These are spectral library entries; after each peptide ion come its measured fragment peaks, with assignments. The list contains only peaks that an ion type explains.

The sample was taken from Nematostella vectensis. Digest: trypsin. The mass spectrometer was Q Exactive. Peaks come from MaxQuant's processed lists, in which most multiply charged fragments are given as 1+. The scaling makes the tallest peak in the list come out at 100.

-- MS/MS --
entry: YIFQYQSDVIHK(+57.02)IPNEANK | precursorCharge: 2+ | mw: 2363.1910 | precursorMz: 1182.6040
# mz  intensity  ion
212.1023  3  internal PN
249.1598  17  a(2)
261.1562  8  y(2)
276.1341  14  internal FQ
277.1560  18  b(2)
292.1289  2  internal QY
323.1830  5  internal HK(+57.02)
332.1926  9  y(3)
341.1458  4  internal PNE
412.1815  6  internal PNEA
424.2231  7  b(3)
439.1985  4  internal FQY
461.2353  4  y(4)
526.2236  4  internal PNEAN
552.2824  11  b(4)
575.2753  3  y(5)
654.3184  4  y(6)-H2O
655.3064  12  y(6)-NH3
672.3307  100  y(6)
687.3478  4  a(5)
715.3458  8  b(5)
785.4146  21  y(7)
843.4117  5  b(6)
970.5258  18  y(8)
1090.5721  5  y(9)-NH3
1107.5900  26  y(9)
1144.5348  6  b(9)
1220.6722  11  y(10)
1257.6158  3  b(10)
1319.7338  3  y(11)
1394.6783  13  b(11)
1434.7698  5  y(12)
1521.7933  23  y(13)
1562.7776  3  b(12)-NH3
1579.7906  37  b(12)
1631.8525  4  y(14)-H2O
1649.8553  10  y(14)
1675.8562  3  b(13)-NH3
1692.8861  11  b(13)
1812.9248  4  y(15)
1813.9208  7  y(15) isotope
1923.9520  8  y(16)-NH3
2071.0205  4  y(17)-NH3
2088.0471  31  y(17)
Confidence: 0.90

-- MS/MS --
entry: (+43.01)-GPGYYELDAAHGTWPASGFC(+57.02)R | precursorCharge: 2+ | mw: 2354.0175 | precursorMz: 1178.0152
# mz  intensity  ion
175.1192  8  y(1)
198.0868  4  b(2)
255.1090  17  b(3)
390.1761  8  a(4)
418.1722  15  b(4)
539.2382  11  y(4)
610.2484  19  internal PGYYE
626.2737  10  y(5)
723.3331  8  internal PGYYEL
794.3596  100  y(7)
969.4240  6  y(17)^2
980.4379  37  y(8)
1081.4904  21  y(9)
1118.9972  5  y(20)-H2O^2
1138.5074  89  y(10)
1217.5072  4  b(11)
1275.5674  78  y(11)
1346.6110  34  y(12)
1375.5870  4  b(13)
1417.6367  53  y(13)
1532.6725  21  y(14)
1561.6602  4  b(14)
1645.7480  26  y(15)
1774.7958  16  y(16)
2100.9243  4  y(18)
2254.9939  89  y(20)
Confidence: 0.85